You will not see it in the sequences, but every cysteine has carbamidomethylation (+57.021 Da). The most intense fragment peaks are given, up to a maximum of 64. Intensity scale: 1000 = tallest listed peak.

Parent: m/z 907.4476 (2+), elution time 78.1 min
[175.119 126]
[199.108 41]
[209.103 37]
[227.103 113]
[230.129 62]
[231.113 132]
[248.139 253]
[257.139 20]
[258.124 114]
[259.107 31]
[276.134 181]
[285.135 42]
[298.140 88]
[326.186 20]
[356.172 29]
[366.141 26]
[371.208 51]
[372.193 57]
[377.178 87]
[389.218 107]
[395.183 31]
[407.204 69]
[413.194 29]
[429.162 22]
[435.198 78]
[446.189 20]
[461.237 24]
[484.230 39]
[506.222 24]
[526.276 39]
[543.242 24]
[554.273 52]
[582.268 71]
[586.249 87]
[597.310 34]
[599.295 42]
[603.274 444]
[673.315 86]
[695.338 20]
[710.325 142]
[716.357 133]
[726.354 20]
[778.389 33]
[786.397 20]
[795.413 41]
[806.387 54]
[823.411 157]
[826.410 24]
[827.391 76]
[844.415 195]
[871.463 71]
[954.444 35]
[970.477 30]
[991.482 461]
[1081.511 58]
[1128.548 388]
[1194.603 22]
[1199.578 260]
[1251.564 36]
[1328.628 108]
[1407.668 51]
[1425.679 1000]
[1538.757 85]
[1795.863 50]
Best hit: QFLPEAHFQIPESDR
P(correct): 0.99
Backbone bonds with an ion: 12 of 14 | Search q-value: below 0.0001
Identified fragments: y1 175.12 | internal-PE-28 199.11 | internal-AH 209.10 | internal-PE 227.10 | a2 248.14 | internal-HF-28 257.14 | b2-18 258.12 | b2-17 259.11 | b2 276.13 | internal-HF 285.14 | internal-PEA 298.14 | internal-AHF 356.17 | b3-18 371.21 | b3-17 372.19 | y3 377.18 | b3 389.22 | internal-HFQ 413.19 | internal-PESD 429.16 | internal-PEAH 435.20 | internal-AHFQ 484.23 | y4 506.22 | internal-HFQI 526.28 | internal-PEAHF 582.27 | y5-17 586.25 | b5-18 597.31 | y5 603.27 | internal-PEAHFQ 710.33 | y6 716.36 | a7 795.41 | b7-17 806.39 | b7 823.41 | y7-18 826.41 | y7-17 827.39 | y7 844.42 | b8 970.48 | y8 991.48 | b9-17 1081.51 | y9 1128.55 | b10-17 1194.60 | y10 1199.58 | y11 1328.63 | y12-18 1407.67 | y12 1425.68 | y13 1538.76

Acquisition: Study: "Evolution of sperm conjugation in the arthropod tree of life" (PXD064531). The sample: organism: Cuerna striata; material: spermatostyles (pooled from several males); extract: SDS-PAGE gel slice, in-gel tryptic digest; fraction: gel slice 2. The digest was prepared with trypsin. Recorded on Orbitrap Fusion Lumos.